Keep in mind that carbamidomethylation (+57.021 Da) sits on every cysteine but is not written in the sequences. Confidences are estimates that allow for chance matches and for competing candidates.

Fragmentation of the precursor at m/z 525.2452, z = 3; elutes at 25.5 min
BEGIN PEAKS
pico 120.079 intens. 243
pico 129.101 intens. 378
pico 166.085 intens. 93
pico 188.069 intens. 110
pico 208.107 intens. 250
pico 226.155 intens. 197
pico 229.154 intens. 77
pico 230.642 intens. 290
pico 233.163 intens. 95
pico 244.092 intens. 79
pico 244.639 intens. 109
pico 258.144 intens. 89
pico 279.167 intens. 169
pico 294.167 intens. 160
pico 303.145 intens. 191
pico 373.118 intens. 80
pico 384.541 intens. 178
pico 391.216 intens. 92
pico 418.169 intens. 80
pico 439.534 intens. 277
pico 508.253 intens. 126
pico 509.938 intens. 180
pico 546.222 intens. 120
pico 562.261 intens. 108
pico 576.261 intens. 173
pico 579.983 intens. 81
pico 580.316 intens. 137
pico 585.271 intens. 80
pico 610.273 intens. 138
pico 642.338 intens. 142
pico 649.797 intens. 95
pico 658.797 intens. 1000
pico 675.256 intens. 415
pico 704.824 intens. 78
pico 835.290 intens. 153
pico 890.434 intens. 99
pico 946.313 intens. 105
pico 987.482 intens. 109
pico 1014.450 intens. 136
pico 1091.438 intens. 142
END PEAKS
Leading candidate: SGLPKKQCPCDHF - 99%
Mods: only the fixed ones
Formula: C67H104N20O20S2
Calculated monoisotopic mass: 1572.7177 Da
Matched intensity: 53%
Backbone bonds with an ion: 8 of 12
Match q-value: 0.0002
Species: Homo sapiens
Peaks accounted for:
| m/z | ion |
|---|---|
| 120.079 | imm F |
| 166.085 | y1 |
| 226.155 | int(PK) |
| 258.144 | b3 |
| 303.145 | y2 |
| 373.118 | int(PCD) |
| 418.169 | y3 |
| 439.534 | y10+++ |
| 546.222 | y8++ |
| 610.273 | y9++ |
| 642.338 | int(PKKQC) |
| 649.797 | y10-H2O++ |
| 658.797 | y10++ |
| 675.256 | y5 |
| 704.824 | b12++ |
| 835.290 | y6 |
| 946.313 | y7-NH3 |
| 1091.438 | y8 |

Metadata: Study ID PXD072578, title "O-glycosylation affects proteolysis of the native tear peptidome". The sample was prepared from Homo sapiens. Endogenous (native) tear fluid peptides were profiled to characterise circulating O-glycopeptides and how O-glycan proximity affects proteolytic cleavage. Tear fluid from two individual donors and one pooled sample was analysed label-free without enzymatic digestion. Recorded for this sample: material: tear fluid; extract: endogenous peptides (10 kDa filtrate). Digestion enzyme: none used. Which instrument and fragmentation? Orbitrap Eclipse and HCD.